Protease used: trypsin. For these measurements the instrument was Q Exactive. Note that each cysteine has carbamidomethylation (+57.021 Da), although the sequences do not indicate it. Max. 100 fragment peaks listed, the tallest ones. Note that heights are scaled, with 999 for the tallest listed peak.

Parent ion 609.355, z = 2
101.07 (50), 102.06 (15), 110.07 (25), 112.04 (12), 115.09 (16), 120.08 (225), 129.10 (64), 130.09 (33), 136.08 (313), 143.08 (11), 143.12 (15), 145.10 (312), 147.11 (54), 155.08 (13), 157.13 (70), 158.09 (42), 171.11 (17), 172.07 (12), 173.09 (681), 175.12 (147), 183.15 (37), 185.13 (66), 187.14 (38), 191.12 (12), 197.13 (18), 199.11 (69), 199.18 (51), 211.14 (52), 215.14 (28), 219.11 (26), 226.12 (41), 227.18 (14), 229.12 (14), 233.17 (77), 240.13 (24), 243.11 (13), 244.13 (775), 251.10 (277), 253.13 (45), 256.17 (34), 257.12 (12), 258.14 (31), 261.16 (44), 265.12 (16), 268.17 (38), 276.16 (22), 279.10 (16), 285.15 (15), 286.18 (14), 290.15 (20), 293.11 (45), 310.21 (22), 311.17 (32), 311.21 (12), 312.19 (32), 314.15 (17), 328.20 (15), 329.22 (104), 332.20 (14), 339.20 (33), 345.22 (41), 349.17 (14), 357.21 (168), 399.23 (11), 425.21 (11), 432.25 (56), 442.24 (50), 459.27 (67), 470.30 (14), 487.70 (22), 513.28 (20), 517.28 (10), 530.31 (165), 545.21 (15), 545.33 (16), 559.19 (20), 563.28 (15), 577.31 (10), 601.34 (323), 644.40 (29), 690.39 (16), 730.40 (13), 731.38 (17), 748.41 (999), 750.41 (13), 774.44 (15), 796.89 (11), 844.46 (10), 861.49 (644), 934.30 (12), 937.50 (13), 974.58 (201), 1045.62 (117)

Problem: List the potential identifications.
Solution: TAALIFAANGIR (0.99)

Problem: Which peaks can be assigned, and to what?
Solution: [(748.41, "y7"), (244.13, "b3"), (173.09, "b2"), (861.49, "y8"), (601.34, "y6"), (145.10, "a2"), (120.08, "immonium F"), (974.58, "y9"), (357.21, "b4"), (530.31, "y5"), (175.12, "y1"), (1045.62, "y10"), (329.22, "a4"), (233.17, "int IF-CO"), (157.13, "int AL-CO"), (459.27, "y4"), (185.13, "int AL"), (199.18, "int LI-CO"), (442.24, "y4-NH3"), (261.16, "int IF"), (158.09, "y1-NH3"), (345.22, "y3"), (226.12, "b3-H2O"), (256.17, "int AAL"), (339.20, "b4-H2O"), (219.11, "int FA"), (513.28, "y5-NH3"), (290.15, "int FAA"), (731.38, "y7-NH3"), (171.11, "int GI"), (314.15, "int AANG"), (115.09, "int AA-CO"), (285.15, "int NGI"), (328.20, "y3-NH3"), (143.12, "int GI-CO"), (470.30, "b5"), (227.18, "int LI"), (332.20, "int IFA"), (155.08, "b2-H2O"), (243.11, "int ANG"), (257.12, "int AAN"), (191.12, "int FA-CO"), (172.07, "int NG"), (143.08, "int AA"), (844.46, "y8-NH3")]

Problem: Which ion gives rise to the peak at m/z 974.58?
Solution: m/z 974.58, ion y9, the last 9 residues (LIFAANGIR), charge 1+.